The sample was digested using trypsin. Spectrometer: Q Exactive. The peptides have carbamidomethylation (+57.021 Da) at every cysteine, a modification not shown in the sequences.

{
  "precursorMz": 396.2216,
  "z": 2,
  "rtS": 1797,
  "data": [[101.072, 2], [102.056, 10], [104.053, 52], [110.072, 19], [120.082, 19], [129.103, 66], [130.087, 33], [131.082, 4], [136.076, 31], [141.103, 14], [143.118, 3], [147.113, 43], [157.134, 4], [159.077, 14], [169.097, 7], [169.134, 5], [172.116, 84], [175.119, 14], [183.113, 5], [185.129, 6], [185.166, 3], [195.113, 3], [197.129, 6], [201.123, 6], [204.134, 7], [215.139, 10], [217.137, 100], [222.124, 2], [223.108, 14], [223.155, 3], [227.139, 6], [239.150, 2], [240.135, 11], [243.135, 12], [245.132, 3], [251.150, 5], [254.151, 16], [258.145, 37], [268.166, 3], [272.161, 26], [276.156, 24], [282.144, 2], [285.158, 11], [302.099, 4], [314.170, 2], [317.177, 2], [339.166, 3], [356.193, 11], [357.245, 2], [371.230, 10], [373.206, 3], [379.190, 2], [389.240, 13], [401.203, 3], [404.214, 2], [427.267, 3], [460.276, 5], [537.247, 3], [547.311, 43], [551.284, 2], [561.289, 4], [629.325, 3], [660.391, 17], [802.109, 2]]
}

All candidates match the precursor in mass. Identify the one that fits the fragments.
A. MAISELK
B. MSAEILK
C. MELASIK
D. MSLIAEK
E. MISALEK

MISALEK, option E. The b and y ions that match come to 3 for A, 2 for B, 2 for C, 4 for D and 7 for E.

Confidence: very high
Annotation: E immonium = 102.056; M immonium = 104.053; y1-H2O = 129.103; y1-NH3 = 130.087; SA-CO internal = 131.082; y1 = 147.113; AL-CO internal = 157.134; SA internal = 159.077; IS-H2O internal = 183.113; AL internal = 185.129; IS internal = 201.123; LE-CO internal = 215.139; a2 = 217.137; LE internal = 243.135; b2 = 245.132; ISA-H2O internal = 254.151; y2-H2O = 258.145; ISA internal = 272.161; y2 = 276.156; ALE internal = 314.170; y3-H2O = 371.230; y3 = 389.240; SALE internal = 401.203; y4 = 460.276; y5 = 547.311; y6 = 660.391